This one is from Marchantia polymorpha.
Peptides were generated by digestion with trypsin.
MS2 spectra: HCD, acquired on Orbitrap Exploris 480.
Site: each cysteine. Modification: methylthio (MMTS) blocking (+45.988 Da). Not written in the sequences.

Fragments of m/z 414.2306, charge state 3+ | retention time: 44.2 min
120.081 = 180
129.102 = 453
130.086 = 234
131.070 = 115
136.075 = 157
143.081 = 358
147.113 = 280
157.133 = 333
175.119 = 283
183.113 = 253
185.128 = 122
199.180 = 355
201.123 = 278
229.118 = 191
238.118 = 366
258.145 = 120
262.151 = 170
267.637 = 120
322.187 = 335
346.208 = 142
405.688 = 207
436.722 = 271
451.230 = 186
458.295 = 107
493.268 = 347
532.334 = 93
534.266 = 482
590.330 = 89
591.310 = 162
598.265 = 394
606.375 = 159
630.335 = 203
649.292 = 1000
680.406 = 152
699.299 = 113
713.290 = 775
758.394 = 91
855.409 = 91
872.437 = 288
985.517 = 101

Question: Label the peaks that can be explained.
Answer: 120.081 -> F immonium; 129.102 -> y1-18; 130.086 -> y1-17; 143.081 -> b2; 147.113 -> y1; 258.145 -> y2-17; 346.208 -> y3; 436.722 -> y7^2; 630.335 -> y5; 758.394 -> y6; 855.409 -> y7-17; 872.437 -> y7; 985.517 -> y8

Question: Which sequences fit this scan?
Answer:
* AALLNQHFAQK (high)

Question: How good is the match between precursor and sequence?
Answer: A theoretical m/z of 414.2314 puts the error at -2.0 ppm.

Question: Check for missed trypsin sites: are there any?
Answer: None.

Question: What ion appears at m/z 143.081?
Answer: m/z 143.081 is labelled b2, which refers to the first 2 residues (AA), charge 1+.

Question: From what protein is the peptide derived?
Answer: glutamate--tRNA ligase (AXG93_3217s1490, A0A176VXX8), residues 233 to 243.